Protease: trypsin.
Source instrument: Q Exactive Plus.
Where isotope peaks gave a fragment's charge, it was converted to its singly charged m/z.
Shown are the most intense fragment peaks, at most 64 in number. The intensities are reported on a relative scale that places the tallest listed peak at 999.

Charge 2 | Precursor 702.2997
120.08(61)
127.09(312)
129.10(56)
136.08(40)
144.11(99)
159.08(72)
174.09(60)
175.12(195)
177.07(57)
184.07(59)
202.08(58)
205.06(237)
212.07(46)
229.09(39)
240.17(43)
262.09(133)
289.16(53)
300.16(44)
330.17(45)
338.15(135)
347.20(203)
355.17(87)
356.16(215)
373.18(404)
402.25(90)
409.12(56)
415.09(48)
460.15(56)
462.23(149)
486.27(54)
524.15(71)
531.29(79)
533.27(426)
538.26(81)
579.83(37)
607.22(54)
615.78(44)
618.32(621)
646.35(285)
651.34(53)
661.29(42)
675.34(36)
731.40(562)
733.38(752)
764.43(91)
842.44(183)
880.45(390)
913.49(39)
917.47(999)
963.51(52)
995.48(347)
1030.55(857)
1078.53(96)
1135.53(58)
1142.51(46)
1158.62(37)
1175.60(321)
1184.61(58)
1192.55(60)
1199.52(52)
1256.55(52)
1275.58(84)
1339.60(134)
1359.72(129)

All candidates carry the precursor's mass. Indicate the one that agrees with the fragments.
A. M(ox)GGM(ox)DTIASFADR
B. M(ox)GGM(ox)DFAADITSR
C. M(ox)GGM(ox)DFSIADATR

The answer is C, M(ox)GGM(ox)DFSIADATR.

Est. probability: 99%
Interpreted peaks: 120.08 = Imm-F; 175.12 = y1; 177.07 = a2; 205.06 = b2; 262.09 = b3; 300.16 = internal IAD; 330.17 = y3-NH3; 347.20 = y3; 409.12 = b4; 460.15 = b5-CH4SO; 462.23 = y4; 524.15 = b5; 533.27 = y5; 607.22 = b6-CH4SO; 646.35 = y6; 733.38 = y7; 880.45 = y8; 995.48 = y9; 1135.53 = y11-CH4SO; 1142.51 = y10; 1256.55 = y12